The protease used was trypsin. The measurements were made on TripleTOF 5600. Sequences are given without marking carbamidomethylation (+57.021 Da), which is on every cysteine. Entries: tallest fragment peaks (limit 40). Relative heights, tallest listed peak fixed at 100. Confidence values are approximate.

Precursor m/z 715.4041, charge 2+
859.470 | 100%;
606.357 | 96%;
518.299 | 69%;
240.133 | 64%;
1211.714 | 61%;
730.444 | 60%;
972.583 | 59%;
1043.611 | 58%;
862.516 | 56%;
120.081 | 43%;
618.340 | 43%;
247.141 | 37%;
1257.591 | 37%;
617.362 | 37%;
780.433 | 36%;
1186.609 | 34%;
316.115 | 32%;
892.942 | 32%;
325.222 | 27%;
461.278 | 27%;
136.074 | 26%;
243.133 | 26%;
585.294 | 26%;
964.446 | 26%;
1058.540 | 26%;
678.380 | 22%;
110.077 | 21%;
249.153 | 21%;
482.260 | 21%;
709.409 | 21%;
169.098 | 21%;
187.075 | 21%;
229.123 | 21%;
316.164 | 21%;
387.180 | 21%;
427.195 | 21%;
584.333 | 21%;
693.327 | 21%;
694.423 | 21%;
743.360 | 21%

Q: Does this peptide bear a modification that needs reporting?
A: Nope.

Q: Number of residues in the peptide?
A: It contains 15 residues.

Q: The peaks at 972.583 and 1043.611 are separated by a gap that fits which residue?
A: Between the peaks lies a gap of 71.028, matching alanine (A), for which the residue mass is 71.037.

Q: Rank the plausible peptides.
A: AFPAALELVGSGAVK, 99%

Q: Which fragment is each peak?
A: [(606.357, "y13^2"), (518.299, "y6"), (240.133, "int(PAA)"), (1211.714, "y13"), (730.444, "y8"), (972.583, "y10"), (1043.611, "y11"), (120.081, "imm. F"), (617.362, "y7"), (461.278, "y5"), (482.260, "int(PAALE)"), (316.164, "b3")]

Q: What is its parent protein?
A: Trifunctional purine biosynthetic protein adenosine-3 (A0A8C2AVB6), residues 988 to 1002; it is shared, with other genes numbering 7.

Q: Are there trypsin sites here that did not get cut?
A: No site was missed.

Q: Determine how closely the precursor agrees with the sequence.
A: The theoretical value, m/z 715.4061, yields a relative error of -2.8 ppm.

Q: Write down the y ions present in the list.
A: y5, y6, y7, y8, y10, y11 and y13.